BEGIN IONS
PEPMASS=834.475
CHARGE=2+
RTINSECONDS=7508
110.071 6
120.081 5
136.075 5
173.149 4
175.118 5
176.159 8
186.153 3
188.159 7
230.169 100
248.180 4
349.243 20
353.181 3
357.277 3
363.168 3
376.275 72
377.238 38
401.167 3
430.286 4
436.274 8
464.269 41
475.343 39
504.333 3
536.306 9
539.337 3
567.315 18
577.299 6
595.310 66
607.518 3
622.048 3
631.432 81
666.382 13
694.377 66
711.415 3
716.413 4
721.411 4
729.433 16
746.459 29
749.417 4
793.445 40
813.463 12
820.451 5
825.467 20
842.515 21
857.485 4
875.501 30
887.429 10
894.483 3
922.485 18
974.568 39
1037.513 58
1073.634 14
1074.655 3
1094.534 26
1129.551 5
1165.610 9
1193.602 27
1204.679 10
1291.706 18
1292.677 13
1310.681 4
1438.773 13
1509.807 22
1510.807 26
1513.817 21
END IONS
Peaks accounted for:
ion	m/z
y1	376.275
y2	475.343
y4	631.432
y5	746.459
y6	875.501
y7	974.568
y8	1073.634
y9	1204.679
y10	1291.706
b1	377.238
b2	464.269
b3	595.310
b4	694.377
b5	793.445
b6	922.485
b7	1037.513
b8	1094.534
b9	1193.602
b10	1292.677
y5-17	729.433
y6-18	857.485
b3-18	577.299
a1	349.243
a2	436.274
a3	567.315
a4	666.382
a9	1165.610
p-18^2+	825.467
VEDG internal	401.167
imm. F	120.081
whole tag	230.169
Candidate peptides:
#1 (+229.16)-FSMVVEDGVVK(+229.16) [near certain]
Modifications: a TMT 6/10/11-plex tag on the N-terminus and a TMT 6/10/11-plex tag on K11 | Elemental formula: C70[13C]8H128N14[15N]2O21S | Theoretical neutral mass: 1666.9370 Da | Bond coverage: 10 of 10 | Taxon: Felis catus | Order not fixed by the main ion series: none

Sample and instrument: Taxon: Felis catus. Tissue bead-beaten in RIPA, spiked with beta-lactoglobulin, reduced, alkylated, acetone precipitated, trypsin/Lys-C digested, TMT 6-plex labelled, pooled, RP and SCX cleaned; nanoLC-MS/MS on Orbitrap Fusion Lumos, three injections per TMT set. Sample details: material: kidney cortex. The proteins underwent trypsin digestion. Run on Orbitrap Fusion Lumos.